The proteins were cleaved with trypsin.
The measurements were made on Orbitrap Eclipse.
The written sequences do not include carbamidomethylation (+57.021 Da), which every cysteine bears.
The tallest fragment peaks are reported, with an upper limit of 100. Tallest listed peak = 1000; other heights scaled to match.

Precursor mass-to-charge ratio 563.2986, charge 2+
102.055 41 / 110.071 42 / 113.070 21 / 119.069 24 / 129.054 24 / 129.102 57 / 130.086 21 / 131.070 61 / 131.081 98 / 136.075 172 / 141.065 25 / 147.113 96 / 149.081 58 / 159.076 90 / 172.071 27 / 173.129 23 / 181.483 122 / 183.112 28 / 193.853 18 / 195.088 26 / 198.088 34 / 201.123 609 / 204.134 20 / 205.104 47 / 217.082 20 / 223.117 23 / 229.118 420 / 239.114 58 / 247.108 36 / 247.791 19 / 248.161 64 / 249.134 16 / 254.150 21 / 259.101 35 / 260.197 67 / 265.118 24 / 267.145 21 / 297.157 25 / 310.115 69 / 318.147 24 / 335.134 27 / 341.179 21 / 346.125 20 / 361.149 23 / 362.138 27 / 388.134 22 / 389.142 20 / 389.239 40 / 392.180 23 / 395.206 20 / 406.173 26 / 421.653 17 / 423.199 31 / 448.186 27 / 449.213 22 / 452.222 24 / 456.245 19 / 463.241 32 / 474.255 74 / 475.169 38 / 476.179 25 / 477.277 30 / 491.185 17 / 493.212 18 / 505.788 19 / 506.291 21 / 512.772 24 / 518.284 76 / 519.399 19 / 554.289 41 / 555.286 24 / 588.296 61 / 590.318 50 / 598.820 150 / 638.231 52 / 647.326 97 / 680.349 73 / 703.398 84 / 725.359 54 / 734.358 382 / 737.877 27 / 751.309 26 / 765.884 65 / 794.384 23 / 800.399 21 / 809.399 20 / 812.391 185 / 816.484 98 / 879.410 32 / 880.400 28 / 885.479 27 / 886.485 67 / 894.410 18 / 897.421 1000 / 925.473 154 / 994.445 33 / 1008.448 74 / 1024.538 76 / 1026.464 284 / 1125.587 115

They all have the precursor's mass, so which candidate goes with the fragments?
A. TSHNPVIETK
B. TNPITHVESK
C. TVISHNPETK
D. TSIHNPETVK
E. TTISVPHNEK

TVISHNPETK, labeled C.

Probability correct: 99%
Identified fragments: y1 = 147.113, y2 = 248.161, y4 = 474.255, y5 = 588.296, y6 = 725.359, y7 = 812.391, y8 = 925.473, y8^2 = 463.241, y9 = 1024.538, y9^2 = 512.772, b2 = 201.123, y1-H2O = 129.102, y1-NH3 = 130.086, y4-H2O = 456.245, y7-H2O = 794.384, b2-H2O = 183.112, a2 = 173.129, prec-H2O^2 = 554.289, prec = 1125.587, int ISHN = 452.222, imm E = 102.055, imm H = 110.071